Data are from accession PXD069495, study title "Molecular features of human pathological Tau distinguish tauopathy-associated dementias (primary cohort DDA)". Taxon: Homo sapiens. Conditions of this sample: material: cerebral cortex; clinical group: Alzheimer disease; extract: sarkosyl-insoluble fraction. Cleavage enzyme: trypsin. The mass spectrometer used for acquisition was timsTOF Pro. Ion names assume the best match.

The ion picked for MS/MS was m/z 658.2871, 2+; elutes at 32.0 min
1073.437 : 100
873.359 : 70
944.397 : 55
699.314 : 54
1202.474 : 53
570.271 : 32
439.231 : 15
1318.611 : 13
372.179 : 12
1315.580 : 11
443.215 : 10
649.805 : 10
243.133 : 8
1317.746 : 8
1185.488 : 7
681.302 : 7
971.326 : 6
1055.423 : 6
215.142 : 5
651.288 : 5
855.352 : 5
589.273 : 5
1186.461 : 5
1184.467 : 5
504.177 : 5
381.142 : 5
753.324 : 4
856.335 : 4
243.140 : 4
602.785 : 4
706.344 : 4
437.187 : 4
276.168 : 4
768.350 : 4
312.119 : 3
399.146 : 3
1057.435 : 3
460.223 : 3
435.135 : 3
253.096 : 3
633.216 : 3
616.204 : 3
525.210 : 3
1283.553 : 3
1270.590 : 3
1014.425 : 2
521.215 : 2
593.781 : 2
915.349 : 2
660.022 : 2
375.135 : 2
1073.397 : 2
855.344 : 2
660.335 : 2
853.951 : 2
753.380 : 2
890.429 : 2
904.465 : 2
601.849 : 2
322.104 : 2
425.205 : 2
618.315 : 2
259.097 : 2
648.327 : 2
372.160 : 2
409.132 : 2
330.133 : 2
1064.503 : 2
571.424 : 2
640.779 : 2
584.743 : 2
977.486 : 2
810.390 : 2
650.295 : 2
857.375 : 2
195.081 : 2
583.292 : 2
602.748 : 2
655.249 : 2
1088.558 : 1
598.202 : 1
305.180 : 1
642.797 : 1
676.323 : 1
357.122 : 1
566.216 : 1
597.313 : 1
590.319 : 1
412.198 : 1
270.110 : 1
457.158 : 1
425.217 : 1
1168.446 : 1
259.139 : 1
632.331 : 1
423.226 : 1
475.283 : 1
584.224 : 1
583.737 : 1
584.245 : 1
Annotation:
m/z 276.168: y2 +TR
m/z 439.231: y3 +Y
m/z 570.271: y4 +M
m/z 699.314: y5 +E
m/z 873.359: y6 +C(pam)
m/z 437.187: y6++
m/z 944.397: y7 +A
m/z 1073.437: y8 +E
m/z 1202.474: y9 +E
m/z 243.133: b2 +IE
m/z 372.179: b3 +E
m/z 443.215: b4 +A
m/z 259.139: y2-NH3
m/z 681.302: y5-H2O
m/z 855.352: y6-H2O
m/z 856.335: y6-NH3
m/z 1055.423: y8-H2O
m/z 1184.467: y9-H2O
m/z 425.205: b4-H2O
m/z 215.142: a2
m/z 312.119: EEA-H2O internal
m/z 330.133: EEA internal
m/z 357.122: EAC(pam)-H2O internal
m/z 375.135: EAC(pam) internal
m/z 435.135: C(pam)EM internal
m/z 504.177: EEAC(pam) internal
m/z 598.202: C(pam)EMY internal
Top candidate: IEEAC(pam)EMYTR
Conf.: firm, 99%
Formula: C54H86N14O20S2 | Calculated mass: 1314.5584 Da | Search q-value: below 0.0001 | Measured neutral mass: 1314.560 Da | Order not shown by the fragments: T9-R10